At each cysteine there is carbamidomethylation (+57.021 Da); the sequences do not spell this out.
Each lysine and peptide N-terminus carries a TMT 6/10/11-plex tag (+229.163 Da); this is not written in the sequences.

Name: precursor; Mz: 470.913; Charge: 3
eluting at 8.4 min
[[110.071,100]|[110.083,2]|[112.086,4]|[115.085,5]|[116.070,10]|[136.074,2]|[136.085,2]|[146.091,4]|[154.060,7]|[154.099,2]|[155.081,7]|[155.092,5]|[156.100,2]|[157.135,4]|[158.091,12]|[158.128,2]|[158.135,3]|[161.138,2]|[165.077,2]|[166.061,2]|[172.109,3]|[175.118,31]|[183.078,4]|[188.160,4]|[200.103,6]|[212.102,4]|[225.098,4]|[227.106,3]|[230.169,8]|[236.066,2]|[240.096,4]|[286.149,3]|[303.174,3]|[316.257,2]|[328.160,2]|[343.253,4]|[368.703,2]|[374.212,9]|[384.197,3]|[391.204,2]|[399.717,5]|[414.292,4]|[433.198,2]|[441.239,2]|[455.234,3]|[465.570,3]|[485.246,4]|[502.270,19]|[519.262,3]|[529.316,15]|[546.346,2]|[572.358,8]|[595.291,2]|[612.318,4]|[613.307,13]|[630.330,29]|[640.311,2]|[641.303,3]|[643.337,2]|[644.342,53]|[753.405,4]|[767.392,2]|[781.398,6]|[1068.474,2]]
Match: LADDHQQAQR (confidence 99%)
Chemical formula: C55[13C]4H96N19[15N]O20 | Theoretical neutral mass: 1409.7214 Da | Matched intensity: 73% | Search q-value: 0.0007 | Measured neutral mass: 1409.717 Da | Order taken from the database: none
Fragment matches:
mz,ion
110.071,imm(H)
112.086,imm(R-17)
158.091,y1-17
172.109,int QA-28
175.118,y1
200.103,int QA
230.169,tag ion
286.149,y2-17
303.174,y2
328.160,int QQA
343.253,b1
374.212,y3
384.197,y6^2
391.204,b5^2
414.292,b2
433.198,y7-17^2
455.234,b6^2
485.246,y4-17
502.270,y4
519.262,b7^2
529.316,b3
613.307,y5-17
630.330,y5
644.342,b4
753.405,a5
767.392,y6
781.398,b5
1068.474,y9

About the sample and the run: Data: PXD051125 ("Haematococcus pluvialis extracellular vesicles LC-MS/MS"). Sample details: organism: Haematococcus pluvialis; material: extracellular vesicles from culture medium; treatment: high light (350 µmol/m2/s) and sodium acetate (45 mM) stress; extract: exosome protein extraction kit, tryptic peptides; method: TMT labelling, HPLC fractionation, LC-MS/MS. Cleavage enzyme: trypsin.